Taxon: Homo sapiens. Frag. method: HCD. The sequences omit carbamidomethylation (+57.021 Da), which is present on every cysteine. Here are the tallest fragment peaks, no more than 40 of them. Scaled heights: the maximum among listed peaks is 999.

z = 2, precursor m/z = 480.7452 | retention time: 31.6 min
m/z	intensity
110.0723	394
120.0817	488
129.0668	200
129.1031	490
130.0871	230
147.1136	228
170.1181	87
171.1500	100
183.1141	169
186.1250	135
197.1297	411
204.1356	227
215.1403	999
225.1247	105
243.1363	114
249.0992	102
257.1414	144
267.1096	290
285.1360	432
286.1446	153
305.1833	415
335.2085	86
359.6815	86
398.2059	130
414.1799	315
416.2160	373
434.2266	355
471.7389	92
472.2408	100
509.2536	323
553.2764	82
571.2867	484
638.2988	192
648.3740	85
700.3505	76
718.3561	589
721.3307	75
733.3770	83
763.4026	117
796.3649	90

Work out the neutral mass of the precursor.
The m/z less the proton mass (1.00728), all multiplied by 2, is 959.476 Da.

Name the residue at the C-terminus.
Lysine (K)

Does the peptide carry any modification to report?
No, none.

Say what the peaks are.
147.1136 y1; 204.1356 y2; 305.1833 y3; 434.2266 y4; 571.2867 y5; 286.1446 y5++; 718.3561 y6; 359.6815 y6++; 243.1363 b2; 129.1031 y1-H2O; 130.0871 y1-NH3; 186.1250 y2-H2O; 416.2160 y4-H2O; 553.2764 y5-H2O; 700.3505 y6-H2O; 225.1247 b2-H2O; 509.2536 b4-H2O; 638.2988 b5-H2O; 796.3649 b7-H2O; 215.1403 a2; 471.7389 parent-H2O++; 249.0992 internal HE-H2O; 257.1414 internal FH-CO; 267.1096 internal HE; 285.1360 internal FH; 414.1799 internal FHE; 110.0723 immonium H; 120.0817 immonium F; 472.2408 parent-H2O++ M+1

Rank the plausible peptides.
EIFHETGK
Match confidence: high, 99%
Close rivals: n/a

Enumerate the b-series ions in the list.
b2.